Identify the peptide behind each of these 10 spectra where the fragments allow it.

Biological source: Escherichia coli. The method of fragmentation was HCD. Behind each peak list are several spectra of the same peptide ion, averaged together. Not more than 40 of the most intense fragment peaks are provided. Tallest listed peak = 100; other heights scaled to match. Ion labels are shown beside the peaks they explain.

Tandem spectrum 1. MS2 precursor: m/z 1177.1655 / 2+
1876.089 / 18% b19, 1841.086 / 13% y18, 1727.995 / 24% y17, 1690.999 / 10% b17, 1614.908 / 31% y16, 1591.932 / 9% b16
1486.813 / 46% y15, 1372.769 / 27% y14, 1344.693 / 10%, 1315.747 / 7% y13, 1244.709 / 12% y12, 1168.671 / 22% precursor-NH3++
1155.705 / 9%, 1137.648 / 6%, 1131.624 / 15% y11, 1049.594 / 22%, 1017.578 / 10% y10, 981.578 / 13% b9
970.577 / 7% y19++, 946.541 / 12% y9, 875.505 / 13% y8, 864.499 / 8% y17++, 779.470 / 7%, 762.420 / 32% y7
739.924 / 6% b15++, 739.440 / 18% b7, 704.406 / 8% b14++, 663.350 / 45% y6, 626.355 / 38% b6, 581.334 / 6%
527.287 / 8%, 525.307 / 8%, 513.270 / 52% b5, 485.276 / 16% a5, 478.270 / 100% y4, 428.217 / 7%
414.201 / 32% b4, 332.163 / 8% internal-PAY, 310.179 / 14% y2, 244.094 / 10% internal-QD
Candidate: AVQDVILKNGALNAAIVGQPAYK - 0.99
Modifications: none
Explained intensity: 89%

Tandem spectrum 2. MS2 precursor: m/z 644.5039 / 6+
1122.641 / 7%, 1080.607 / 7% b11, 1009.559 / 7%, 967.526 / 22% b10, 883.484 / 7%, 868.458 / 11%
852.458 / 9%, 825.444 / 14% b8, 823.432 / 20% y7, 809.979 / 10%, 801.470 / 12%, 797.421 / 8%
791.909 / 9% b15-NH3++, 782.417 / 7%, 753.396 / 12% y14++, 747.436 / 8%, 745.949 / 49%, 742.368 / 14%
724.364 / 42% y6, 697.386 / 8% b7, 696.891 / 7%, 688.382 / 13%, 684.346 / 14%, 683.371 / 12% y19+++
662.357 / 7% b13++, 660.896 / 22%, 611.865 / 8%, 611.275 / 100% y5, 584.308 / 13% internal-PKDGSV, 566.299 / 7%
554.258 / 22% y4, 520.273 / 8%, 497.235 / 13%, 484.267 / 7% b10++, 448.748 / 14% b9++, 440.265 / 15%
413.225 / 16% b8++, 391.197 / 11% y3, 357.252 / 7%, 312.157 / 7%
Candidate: ATLKPEGQAALDQLYSQLSNLDPKDGSVVVLGYTDR - 0.90
Modifications: none
Explained intensity: 55%

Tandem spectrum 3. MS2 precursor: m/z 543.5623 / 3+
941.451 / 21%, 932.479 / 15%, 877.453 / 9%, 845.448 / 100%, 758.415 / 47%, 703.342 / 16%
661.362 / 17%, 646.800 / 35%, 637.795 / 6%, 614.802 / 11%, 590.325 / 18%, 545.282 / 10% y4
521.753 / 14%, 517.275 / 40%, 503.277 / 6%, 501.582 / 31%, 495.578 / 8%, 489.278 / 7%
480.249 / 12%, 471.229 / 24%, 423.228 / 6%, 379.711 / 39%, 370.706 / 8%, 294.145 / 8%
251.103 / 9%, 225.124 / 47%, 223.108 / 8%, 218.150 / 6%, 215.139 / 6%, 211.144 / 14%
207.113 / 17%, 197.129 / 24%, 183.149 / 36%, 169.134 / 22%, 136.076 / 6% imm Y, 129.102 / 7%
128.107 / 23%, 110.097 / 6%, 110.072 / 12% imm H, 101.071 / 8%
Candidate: DDHETYGEHWSPR - 0.60

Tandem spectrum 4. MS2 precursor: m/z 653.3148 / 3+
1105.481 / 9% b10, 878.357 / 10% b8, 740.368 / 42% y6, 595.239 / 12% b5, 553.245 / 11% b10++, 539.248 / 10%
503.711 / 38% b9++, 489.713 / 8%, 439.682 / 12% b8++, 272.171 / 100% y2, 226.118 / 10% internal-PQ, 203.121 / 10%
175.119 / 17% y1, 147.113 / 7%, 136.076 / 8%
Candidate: C(pyrocam)GTRHPADQVIPQQDPR - 0.90
Modifications: cyclised carbamidomethylation on C1
Explained intensity: 86%

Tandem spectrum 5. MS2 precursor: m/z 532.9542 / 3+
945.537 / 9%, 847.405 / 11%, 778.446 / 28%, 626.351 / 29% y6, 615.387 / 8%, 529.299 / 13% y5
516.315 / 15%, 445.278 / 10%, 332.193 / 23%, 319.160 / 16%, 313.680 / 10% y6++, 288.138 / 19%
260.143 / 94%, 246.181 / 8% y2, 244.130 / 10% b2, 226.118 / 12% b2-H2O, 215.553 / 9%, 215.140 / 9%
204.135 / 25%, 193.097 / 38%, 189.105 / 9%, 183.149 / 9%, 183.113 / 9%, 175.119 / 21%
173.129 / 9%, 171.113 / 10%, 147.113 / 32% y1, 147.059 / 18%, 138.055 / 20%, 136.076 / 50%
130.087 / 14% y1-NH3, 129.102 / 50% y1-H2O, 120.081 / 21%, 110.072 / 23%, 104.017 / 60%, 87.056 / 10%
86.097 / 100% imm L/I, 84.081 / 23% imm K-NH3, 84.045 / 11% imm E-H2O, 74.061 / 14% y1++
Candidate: DKTPLSLN(deam)TPPGEVK - 0.90
Modifications: deamidation on N8
Explained intensity: 36%

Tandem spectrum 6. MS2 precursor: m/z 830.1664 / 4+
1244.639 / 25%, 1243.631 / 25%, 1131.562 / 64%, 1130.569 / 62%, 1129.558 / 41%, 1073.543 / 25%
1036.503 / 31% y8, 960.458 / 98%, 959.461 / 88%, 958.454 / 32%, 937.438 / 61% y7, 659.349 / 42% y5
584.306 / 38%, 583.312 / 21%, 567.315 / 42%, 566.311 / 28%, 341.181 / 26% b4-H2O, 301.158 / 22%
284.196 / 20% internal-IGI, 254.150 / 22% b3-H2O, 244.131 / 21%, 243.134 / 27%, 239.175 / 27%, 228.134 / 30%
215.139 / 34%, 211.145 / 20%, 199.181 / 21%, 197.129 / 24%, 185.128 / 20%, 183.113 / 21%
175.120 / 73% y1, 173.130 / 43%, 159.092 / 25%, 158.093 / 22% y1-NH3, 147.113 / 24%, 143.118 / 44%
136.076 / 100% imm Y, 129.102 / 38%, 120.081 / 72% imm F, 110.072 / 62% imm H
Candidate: ASISLGYIGIHETIN(deam)ALFGGEHVYDNEQLR - 0.60

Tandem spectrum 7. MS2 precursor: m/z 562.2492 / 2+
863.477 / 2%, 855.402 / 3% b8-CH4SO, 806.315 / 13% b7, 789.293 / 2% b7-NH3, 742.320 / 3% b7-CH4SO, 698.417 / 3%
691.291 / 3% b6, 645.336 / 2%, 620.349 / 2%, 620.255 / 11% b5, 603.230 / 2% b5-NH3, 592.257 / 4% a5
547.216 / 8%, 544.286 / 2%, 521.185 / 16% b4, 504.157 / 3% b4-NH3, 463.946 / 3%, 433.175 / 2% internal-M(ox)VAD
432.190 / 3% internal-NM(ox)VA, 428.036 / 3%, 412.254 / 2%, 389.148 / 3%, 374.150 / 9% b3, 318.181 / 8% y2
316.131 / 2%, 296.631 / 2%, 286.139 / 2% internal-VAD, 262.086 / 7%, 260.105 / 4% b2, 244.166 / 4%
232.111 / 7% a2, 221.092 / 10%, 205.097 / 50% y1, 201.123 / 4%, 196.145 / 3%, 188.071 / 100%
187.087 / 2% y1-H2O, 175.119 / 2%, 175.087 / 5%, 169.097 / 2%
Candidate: C(cam)VNM(ox)VADLW - 0.99
Modifications: carbamidomethylation on C1 and oxidation on M4
Explained intensity: 46%

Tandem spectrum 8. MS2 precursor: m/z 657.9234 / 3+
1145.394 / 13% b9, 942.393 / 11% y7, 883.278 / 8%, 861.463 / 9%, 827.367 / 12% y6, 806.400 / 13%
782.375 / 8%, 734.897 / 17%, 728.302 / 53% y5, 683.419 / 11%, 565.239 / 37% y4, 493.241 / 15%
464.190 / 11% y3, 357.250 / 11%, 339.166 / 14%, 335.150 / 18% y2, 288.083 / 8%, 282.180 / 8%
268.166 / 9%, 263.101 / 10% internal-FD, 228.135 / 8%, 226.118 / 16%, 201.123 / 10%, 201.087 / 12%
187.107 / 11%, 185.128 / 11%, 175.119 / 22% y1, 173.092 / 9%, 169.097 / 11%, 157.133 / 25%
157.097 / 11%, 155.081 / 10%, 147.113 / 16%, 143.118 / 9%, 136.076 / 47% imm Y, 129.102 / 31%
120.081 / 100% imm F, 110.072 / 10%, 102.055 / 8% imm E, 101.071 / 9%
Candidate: C(pyrocam)M(ox)KDDSFFDVYTEC(cam)R - 0.99
Modifications: cyclised carbamidomethylation on C1, oxidation on M2 and carbamidomethylation on C14
Explained intensity: 50%

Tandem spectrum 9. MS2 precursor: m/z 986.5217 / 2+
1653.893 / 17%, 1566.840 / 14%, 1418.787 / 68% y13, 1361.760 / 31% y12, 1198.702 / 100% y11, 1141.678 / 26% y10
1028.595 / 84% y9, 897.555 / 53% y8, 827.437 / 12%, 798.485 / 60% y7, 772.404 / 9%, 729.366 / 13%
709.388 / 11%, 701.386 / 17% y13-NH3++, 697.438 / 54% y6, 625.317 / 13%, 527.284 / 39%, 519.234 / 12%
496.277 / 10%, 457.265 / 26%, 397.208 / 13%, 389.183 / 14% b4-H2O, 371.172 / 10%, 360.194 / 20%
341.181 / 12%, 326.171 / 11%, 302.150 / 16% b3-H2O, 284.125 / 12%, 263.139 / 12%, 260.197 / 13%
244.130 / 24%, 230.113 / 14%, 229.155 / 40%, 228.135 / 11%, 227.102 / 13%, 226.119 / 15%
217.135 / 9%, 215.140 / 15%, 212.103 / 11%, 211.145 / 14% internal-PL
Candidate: ATFSFGYGLMVTPLQLAR - 0.90
Modifications: none
Explained intensity: 55%

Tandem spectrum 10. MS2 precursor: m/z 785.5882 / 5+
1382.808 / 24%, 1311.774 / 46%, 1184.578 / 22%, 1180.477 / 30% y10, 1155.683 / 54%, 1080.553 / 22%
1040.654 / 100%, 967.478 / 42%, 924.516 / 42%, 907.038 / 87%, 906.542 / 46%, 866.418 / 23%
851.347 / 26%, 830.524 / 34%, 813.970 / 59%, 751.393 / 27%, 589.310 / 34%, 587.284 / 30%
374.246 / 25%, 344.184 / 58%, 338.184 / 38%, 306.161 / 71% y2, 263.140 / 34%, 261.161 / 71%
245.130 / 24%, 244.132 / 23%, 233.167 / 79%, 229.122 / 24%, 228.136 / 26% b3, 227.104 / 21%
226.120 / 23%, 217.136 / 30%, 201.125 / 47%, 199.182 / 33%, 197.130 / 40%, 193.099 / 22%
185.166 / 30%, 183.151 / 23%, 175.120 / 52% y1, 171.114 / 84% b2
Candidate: AVGYEGN(deam)AHVTIAALIEFIHTATLLHDDVVDESDMR - 0.60